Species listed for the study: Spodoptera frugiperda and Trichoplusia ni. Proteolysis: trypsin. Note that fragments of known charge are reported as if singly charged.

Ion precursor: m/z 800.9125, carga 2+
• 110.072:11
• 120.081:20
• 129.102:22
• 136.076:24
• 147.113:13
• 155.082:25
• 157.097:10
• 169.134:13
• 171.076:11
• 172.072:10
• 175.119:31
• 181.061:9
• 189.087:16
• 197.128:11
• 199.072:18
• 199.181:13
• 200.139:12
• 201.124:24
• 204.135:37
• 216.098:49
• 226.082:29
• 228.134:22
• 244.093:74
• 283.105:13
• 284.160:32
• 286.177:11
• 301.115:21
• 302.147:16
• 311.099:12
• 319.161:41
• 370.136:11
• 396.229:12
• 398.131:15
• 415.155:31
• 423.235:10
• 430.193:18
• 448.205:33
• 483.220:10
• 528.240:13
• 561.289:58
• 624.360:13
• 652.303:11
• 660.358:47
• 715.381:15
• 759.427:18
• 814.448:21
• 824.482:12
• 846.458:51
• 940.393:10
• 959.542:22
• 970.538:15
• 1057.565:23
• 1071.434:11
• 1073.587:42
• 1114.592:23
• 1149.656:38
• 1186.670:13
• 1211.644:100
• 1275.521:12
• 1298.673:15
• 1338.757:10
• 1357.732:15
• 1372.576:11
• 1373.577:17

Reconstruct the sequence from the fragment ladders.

Charge 2+ and m/z 800.9125 put the neutral mass of the precursor at 1599.810 Da.

From the C-terminus, the y series, with water plus one proton (19.018) as its origin:
y1 147.113: +128.095 = K
y2 204.135: +57.022 = G
y3 319.161: +115.026 = D
y4 448.205: +129.044 = E
y5 561.289: +113.084 = L/I
y6 660.358: +99.069 = V
y7 759.427: +99.069 = V
y8 846.458: +87.031 = S
y9 959.542: +113.084 = L/I
y10 1073.587: +114.045 = N
y11 1186.670: +113.083 = L/I
y13 1357.732: +171.062 = a gap that fits G + N (order open)
How far from the last y ion to MH+? 243.09 = a gap that fits D + Q, or E + N, or G + W (order open)

From the N-terminus, the b series, with one proton (1.007) as its origin:
b2 244.093: +243.086 = a gap that fits D + Q, or E + N, or G + W (order open)
b3 301.115: +57.022 = G
b4 415.155: +114.040 = N
b5 528.240: +113.085 = L/I

These singly charged ions give only part of the sequence: <243.086>GNLNLSVVLEDGK. Read L as L or I.

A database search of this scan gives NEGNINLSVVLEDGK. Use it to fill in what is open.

The gap of 243.086 is NE, calculated 243.086.
Whole peptide: calculated 1599.810 Da, measured 1599.810.

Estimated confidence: 0.99
Annotation: y1-H2O = 129.102, y1 = 147.113, GN internal = 172.072, NI-CO internal = 200.139, LS internal = 201.124, y2 = 204.135, a2 = 216.098, b2-H2O = 226.082, NI internal = 228.134, b2 = 244.093, b3-H2O = 283.105, SVV internal = 286.177, b3 = 301.115, y3 = 319.161, b4-NH3 = 398.131, b4 = 415.155, y4-H2O = 430.193, y4 = 448.205, b5 = 528.240, y5 = 561.289, y6 = 660.358, y7 = 759.427, y8 = 846.458, y9 = 959.542, y10 = 1073.587, y11 = 1186.670, y13 = 1357.732